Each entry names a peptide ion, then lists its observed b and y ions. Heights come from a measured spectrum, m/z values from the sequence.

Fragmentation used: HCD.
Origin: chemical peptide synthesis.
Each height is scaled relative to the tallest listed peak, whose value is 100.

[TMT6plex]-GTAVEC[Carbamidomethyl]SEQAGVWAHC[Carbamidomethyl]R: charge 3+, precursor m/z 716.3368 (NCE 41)
picco 175.119: 22 y1
picco 236.608: 6 y3++
picco 272.126: 1 y4++
picco 287.192: 5 b1
picco 335.150: 22 y2
picco 365.166: 4 y5++
picco 388.239: 21 b2
picco 459.276: 100 b3
picco 472.209: 19 y3
picco 543.246: 29 y4
picco 558.345: 93 b4
picco 687.387: 59 b5
picco 729.325: 24 y5
picco 828.393: 4 y6
picco 847.418: 14 b6
picco 885.415: 19 y7
picco 934.450: 7 b7
picco 956.452: 13 y8
picco 1063.493: 7 b8
picco 1084.510: 4 y9
picco 1191.551: 2 b9
picco 1213.553: 1 y10
picco 1319.610: 1 b11

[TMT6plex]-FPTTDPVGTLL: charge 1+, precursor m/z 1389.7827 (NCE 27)
picco 377.239: 16 b1
picco 474.291: 1 b2
picco 575.339: 4 b3
picco 599.376: 8 y6
picco 676.387: 6 b4
picco 791.414: 100 b5
picco 888.466: 1 b6
picco 987.535: 13 b7
picco 1013.551: 21 y10
picco 1044.556: 4 b8
picco 1145.604: 9 b9
picco 1258.688: 11 b10

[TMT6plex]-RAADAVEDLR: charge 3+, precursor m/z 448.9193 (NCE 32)
picco 175.119: 12 y1
picco 193.639: 2 b1++
picco 229.158: 1 b2++
picco 264.676: 1 b3++
picco 288.203: 84 y2
picco 322.190: 44 b4++
picco 357.708: 9 b5++
picco 403.230: 3 y3
picco 407.243: 10 b6++
picco 471.764: 13 b7++
picco 529.277: 100 b8++
picco 532.273: 9 y4
picco 585.819: 2 b9++
picco 631.341: 5 y5
picco 643.372: 3 b4
picco 702.378: 15 y6
picco 714.410: 6 b5
picco 813.478: 2 b6
picco 817.405: 2 y7
picco 1057.548: 2 b8

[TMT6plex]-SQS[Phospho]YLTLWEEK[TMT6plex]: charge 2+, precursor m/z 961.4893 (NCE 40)
picco 317.202: 75 b1
picco 376.276: 100 y1
picco 445.261: 55 b2
picco 505.318: 67 y2
picco 634.361: 52 y3
picco 820.440: 60 y4
picco 933.524: 27 y5
picco 1034.572: 26 y6
picco 1147.656: 11 y7
picco 1310.719: 6 y8

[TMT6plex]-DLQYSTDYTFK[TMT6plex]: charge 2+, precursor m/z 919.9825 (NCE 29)
picco 345.197: 53 b1
picco 376.276: 46 y1
picco 458.281: 41 b2
picco 523.344: 29 y2
picco 586.340: 68 b3
picco 624.392: 27 y3
picco 749.403: 45 b4
picco 787.455: 100 y4
picco 836.435: 18 b5
picco 902.482: 22 y5
picco 937.483: 9 b6
picco 1003.530: 15 y6
picco 1052.510: 94 b7
picco 1090.562: 51 y7
picco 1215.573: 18 b8
picco 1253.625: 48 y8
picco 1316.621: 17 b9
picco 1381.684: 23 y9
picco 1463.689: 14 b10
picco 1494.768: 28 y10

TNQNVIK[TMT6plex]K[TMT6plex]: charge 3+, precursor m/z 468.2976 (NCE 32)
picco 216.098: 18 b2
picco 344.156: 7 b3
picco 367.270: 55 y2++
picco 376.276: 23 y1
picco 423.812: 100 y3++
picco 473.347: 52 y4++
picco 530.368: 87 y5++
picco 594.397: 57 y6++
picco 651.419: 4 y7++

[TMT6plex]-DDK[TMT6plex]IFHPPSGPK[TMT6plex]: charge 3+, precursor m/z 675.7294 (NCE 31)
picco 345.197: 2 b1
picco 357.721: 10 y5++
picco 376.276: 8 y1
picco 406.247: 100 y6++
picco 409.245: 2 b3++
picco 460.224: 7 b2
picco 465.787: 6 b4++
picco 473.328: 5 y2
picco 474.777: 5 y7++
picco 530.350: 6 y3
picco 539.321: 15 b5++
picco 607.850: 63 b6++
picco 617.382: 9 y4
picco 656.377: 11 b7++
picco 714.435: 24 y5
picco 776.930: 3 b10++
picco 783.482: 6 y10++
picco 811.488: 47 y6
picco 817.482: 2 b3
picco 840.995: 2 y11++
picco 930.566: 6 b4
picco 948.546: 2 y7
picco 1077.635: 12 b5
picco 1214.693: 31 b6

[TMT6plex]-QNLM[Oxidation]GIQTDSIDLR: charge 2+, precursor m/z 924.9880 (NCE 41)
picco 175.119: 32 y1
picco 288.203: 100 y2
picco 358.229: 24 b1
picco 403.230: 2 y3
picco 472.272: 26 b2
picco 516.314: 2 y4
picco 585.356: 14 b3
picco 603.346: 21 y5
picco 718.373: 5 y6
picco 732.391: 2 b4
picco 789.413: 3 b5
picco 819.421: 2 y7
picco 902.497: 1 b6
picco 947.479: 1 y8
picco 1117.585: 3 y10